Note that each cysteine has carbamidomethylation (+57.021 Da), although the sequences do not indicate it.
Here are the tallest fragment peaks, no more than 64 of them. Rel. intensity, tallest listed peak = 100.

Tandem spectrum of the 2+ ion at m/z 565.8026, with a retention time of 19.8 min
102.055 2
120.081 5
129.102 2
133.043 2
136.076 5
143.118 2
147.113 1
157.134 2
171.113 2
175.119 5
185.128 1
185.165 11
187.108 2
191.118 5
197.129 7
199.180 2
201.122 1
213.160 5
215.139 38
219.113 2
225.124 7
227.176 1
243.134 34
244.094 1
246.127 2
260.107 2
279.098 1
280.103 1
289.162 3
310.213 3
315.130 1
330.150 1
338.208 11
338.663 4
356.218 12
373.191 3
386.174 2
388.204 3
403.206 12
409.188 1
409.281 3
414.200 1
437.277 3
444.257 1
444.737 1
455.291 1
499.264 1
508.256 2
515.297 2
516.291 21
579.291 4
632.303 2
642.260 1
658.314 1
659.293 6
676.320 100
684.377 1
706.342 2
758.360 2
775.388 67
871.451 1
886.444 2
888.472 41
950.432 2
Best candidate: ELLVCLNNR (high, 99%)
Calculated monoisotopic mass: 1129.5914 Da | Precursor error: -0.6 ppm | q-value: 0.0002 | From protein: DNA repair protein (VC_1909, Q9KQT9) | Residues whose order the peaks leave open: E1-L2
Identified fragments: 102.055 a1+ | 133.043 imm. C(cam) | 175.119 y1+ | 185.165 internal LV-CO | 199.180 internal LL-CO | 213.160 internal LV | 215.139 a2+ | 225.124 b2-H2O+ | 227.176 internal LL | 243.134 b2+ | 260.107 internal VC | 289.162 y2+ | 330.150 y5-NH3++ | 338.208 b3-H2O+ | 338.663 y5++ | 356.218 b3+ | 373.191 internal LVC | 403.206 y3+ | 437.277 b4-H2O+ | 444.737 y7++ | 455.291 b4+ | 499.264 y4-NH3+ | 516.291 y4+ | 659.293 y5-NH3+ | 676.320 y5+ | 758.360 y6-NH3+ | 775.388 y6+ | 871.451 y7-NH3+ | 888.472 y7+
Looks chimeric with: AFAGDAVIADNAAVM[Oxidation]SR, 3+, precursor 565.61. Ions: 219.113 b2+ | 409.188 y3+ | 508.256 y4+ | 579.291 y5+ | 632.303 b7+ | 950.432 y9+

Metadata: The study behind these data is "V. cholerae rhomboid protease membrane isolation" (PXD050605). Material from Vibrio cholerae O1 biovar El Tor str. N16961 was analysed. Peptides were produced with trypsin as the protease. The experiment used Orbitrap Fusion Lumos as its mass spectrometer.